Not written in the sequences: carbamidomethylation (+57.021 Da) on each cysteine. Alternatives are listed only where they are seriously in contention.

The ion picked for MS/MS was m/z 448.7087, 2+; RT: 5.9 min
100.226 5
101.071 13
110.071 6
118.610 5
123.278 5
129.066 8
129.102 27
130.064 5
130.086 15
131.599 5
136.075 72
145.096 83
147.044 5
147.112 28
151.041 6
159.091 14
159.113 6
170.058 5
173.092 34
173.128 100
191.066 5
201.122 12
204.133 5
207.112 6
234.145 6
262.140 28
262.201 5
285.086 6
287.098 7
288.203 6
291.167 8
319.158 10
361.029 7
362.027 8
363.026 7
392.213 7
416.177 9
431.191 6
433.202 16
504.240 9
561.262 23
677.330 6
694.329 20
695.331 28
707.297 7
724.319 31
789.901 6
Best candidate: TAYGANGDK
Confidence: very strong
Modified residues: none
Calculated mass: 895.4036 Da
Explained intensity: 57%
Backbone bonds with an ion: 7 of 8
Order not shown by the fragments: T1-A2
Identified fragments: a2+ 145.096, Y immonium 136.075, b2+ 173.092, y7+ 724.319, y1+ 147.112, y2+ 262.140, y1-H2O+ 129.102, y6+ 561.262, y4+ 433.202, y1-NH3+ 130.086, int. GA-CO 101.071, y3+ 319.158, y5+ 504.240, y4-NH3+ 416.177, int. GA 129.066, int. NGD 287.098, y7-NH3+ 707.297

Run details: Proteolysis was carried out with trypsin. Instrument: Q Exactive, HCD.